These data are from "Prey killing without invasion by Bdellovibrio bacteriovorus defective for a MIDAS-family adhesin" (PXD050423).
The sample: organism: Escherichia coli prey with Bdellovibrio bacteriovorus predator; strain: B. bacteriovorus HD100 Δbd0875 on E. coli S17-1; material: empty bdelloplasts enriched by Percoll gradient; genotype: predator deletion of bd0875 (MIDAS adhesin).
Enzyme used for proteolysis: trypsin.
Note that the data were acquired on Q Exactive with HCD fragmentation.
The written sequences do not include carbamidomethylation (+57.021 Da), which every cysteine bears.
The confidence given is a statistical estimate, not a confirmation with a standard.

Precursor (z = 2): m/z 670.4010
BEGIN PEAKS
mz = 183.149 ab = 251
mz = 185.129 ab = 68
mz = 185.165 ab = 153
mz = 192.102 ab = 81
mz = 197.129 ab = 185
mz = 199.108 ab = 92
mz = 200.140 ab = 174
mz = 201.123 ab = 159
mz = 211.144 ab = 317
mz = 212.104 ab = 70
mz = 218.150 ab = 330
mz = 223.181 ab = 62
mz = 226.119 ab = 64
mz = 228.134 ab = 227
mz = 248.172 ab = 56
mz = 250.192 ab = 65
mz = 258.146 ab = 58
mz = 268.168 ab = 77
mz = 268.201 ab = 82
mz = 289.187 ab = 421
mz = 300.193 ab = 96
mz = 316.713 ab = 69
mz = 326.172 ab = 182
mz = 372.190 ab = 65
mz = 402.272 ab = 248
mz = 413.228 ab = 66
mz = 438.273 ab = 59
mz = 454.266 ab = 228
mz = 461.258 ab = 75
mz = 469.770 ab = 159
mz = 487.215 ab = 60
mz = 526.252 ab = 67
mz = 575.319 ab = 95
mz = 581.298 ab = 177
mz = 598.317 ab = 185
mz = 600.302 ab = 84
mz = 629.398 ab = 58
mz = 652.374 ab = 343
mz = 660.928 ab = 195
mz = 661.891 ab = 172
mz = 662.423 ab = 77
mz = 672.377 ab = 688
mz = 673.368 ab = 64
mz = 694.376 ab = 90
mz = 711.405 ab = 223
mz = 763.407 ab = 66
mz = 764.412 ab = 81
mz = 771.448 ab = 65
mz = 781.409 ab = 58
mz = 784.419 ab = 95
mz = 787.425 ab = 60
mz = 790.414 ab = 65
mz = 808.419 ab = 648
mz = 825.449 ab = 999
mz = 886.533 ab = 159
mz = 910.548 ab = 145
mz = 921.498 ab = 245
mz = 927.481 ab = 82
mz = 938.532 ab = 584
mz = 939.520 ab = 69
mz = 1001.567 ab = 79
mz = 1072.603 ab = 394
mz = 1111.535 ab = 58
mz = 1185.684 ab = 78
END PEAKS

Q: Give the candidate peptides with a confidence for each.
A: (+26)-KLADSGLNIIAAK
Confidence in the match: probable, 90%
Lower-ranked matches: nothing close

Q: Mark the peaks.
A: 185.129 [LA internal] | 200.140 [y2-H2O] | 201.123 [y2-NH3] | 218.150 [y2] | 228.134 [LN internal] | 250.192 [b2-H2O] | 258.146 [SGL internal] | 268.201 [b2] | 289.187 [y3] | 372.190 [SGLN internal] | 402.272 [y4] | 413.228 [b8++] | 454.266 [b4] | 461.258 [b9-NH3++] | 469.770 [b9++] | 581.298 [b6-NH3] | 598.317 [b6] | 629.398 [y6] | 661.891 [precursor-NH3++] | 694.376 [b7-NH3] | 711.405 [b7] | 808.419 [b8-NH3] | 825.449 [b8] | 886.533 [y9] | 921.498 [b9-NH3] | 938.532 [b9] | 1001.567 [y10] | 1072.603 [y11] | 1185.684 [y12]

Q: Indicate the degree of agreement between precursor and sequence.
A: By calculation the m/z is 670.4008, which means an error of +0.3 ppm.

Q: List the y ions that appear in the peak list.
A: y2, y3, y4, y6, y9, y10, y11 and y12.

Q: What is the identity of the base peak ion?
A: The annotation at m/z 825.449 is b8, which stands for the first 8 residues (KLADSGLN), charge 1+.